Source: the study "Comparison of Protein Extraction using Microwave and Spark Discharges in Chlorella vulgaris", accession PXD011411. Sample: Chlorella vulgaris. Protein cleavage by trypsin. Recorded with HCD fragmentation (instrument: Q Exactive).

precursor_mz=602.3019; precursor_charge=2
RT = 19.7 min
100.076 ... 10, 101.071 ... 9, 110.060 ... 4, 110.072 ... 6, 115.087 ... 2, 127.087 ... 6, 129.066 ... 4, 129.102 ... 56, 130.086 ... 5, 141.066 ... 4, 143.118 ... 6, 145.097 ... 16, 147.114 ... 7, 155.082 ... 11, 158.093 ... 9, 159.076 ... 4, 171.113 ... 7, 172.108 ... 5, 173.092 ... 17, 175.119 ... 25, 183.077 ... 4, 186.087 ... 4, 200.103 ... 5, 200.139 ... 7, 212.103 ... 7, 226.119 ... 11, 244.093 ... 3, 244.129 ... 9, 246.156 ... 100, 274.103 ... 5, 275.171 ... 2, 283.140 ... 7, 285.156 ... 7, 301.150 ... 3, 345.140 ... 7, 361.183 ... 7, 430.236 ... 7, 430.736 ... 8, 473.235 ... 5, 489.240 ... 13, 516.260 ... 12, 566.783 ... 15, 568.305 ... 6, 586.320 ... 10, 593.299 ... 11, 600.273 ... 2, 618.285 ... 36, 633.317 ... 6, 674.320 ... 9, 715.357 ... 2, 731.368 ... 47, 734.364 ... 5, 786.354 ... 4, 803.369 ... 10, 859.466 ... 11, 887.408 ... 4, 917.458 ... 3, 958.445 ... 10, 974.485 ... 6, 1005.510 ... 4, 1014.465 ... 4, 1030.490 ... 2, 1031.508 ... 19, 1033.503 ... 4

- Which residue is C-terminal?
  That is arginine (R).

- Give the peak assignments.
  175.119 = y(1), 246.156 = y(2), 361.183 = y(3), 489.240 = y(4), 618.285 = y(5), 731.368 = y(6), 859.466 = y(7), 430.236 = y(7)++, 974.485 = y(8), 1031.508 = y(9), 516.260 = y(9)++, 566.783 = y(10)++, 173.092 = b(2), 345.140 = b(4), 473.235 = b(5), 586.320 = b(6), 715.357 = b(7), 958.445 = b(9), 158.093 = y(1)-NH3, 600.273 = y(5)-H2O, 155.082 = b(2)-H2O, 212.103 = b(3)-H2O, 568.305 = b(6)-H2O, 145.097 = a(2), 593.299 = precursor-H2O++, 141.066 = internal-TG-H2O, 159.076 = internal-TG, 244.093 = internal-QD, 244.129 = internal-DK, 274.103 = internal-TGD, 301.150 = internal-GDK, 101.071 = immonium Q

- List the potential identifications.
  - ATGDKLEQDAR [near certain]

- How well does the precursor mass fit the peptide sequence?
  Theoretical m/z 602.3018; mass error +0.1 ppm.

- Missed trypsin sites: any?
  1, on the C-terminal side of K5.

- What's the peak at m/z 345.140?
  The signal at m/z 345.140 corresponds to b(4), namely the first 4 residues (ATGD), charge 1+.